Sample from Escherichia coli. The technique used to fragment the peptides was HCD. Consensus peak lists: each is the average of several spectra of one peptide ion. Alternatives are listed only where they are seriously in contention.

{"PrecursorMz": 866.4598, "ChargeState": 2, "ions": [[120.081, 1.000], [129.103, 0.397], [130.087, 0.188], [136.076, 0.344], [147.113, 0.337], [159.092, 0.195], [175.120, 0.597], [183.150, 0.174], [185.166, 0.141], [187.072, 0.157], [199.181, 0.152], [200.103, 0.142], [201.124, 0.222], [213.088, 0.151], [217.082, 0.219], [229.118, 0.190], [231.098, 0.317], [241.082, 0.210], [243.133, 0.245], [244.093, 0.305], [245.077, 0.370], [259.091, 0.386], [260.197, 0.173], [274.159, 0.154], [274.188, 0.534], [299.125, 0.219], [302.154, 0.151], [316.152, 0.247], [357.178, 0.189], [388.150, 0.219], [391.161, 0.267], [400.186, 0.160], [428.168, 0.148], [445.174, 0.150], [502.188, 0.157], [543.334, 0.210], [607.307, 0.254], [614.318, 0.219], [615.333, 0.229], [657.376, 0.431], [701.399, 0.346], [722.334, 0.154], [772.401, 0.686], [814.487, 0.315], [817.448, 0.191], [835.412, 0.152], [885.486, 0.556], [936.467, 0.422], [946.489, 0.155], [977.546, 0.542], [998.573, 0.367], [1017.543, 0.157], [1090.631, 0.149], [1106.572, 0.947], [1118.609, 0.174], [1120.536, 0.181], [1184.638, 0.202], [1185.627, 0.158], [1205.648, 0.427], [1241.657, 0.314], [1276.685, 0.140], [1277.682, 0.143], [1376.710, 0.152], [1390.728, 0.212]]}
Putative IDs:
1) DILNAVGITLDETTTR [very strong]
Monoisotopic mass: 1730.9050 Da | Explained intensity: 22% | Bond coverage: 10 of 15 | Organism: Escherichia coli | Residues whose order the peaks leave open: D1-I2, G7-I8, E12-T15
Peak labels:
  1106.572 y(10)
  175.120 y(1)
  1205.648 y(11)
  936.467 y(8)
  607.307 y(5)
  201.124 a(2)
  1390.728 y(13)
  229.118 b(2)
  722.334 y(6)
  835.412 y(7)
  1277.682 y(12)+i
  1276.685 y(12)